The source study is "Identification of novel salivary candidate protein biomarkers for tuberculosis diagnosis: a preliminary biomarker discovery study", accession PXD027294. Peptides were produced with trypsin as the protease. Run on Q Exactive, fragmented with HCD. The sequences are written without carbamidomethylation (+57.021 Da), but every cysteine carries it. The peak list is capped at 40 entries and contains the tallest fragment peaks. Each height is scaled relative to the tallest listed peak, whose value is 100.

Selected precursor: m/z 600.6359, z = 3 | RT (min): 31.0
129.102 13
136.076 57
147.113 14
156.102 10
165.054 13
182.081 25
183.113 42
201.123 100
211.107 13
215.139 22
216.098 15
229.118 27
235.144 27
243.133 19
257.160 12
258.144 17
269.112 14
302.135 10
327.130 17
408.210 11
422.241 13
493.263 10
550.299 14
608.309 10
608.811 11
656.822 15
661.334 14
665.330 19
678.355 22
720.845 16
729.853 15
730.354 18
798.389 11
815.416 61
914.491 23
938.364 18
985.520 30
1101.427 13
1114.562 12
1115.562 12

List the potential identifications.
EVIENTEAVHQQFQK
P(correct): 99%
Competing matches: none

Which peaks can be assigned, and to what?
147.113 = y1, 422.241 = y3, 550.299 = y4, 678.355 = y5, 815.416 = y6, 408.210 = y6(2+), 914.491 = y7, 985.520 = y8, 493.263 = y8(2+), 1114.562 = y9, 608.309 = y10(2+), 665.330 = y11(2+), 729.853 = y12(2+), 229.118 = b2, 129.102 = y1-H2O, 257.160 = y2-H2O, 258.144 = y2-NH3, 661.334 = y5-NH3, 798.389 = y6-NH3, 656.822 = y11-NH3(2+), 720.845 = y12-H2O(2+), 211.107 = b2-H2O, 201.123 = a2, 215.139 = int. IE-CO, 216.098 = int. NT, 243.133 = int. IE, 302.135 = int. TEA, 608.811 = y10(2+) 13C, 730.354 = y12(2+) 13C, 1115.562 = y9 13C

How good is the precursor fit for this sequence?
Since the calculated m/z is 600.6356, the error works out to +0.5 ppm.

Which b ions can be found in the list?
b2.

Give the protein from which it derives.
Serpin B13 (SERPINB13, Q9UIV8), residues 74 to 88.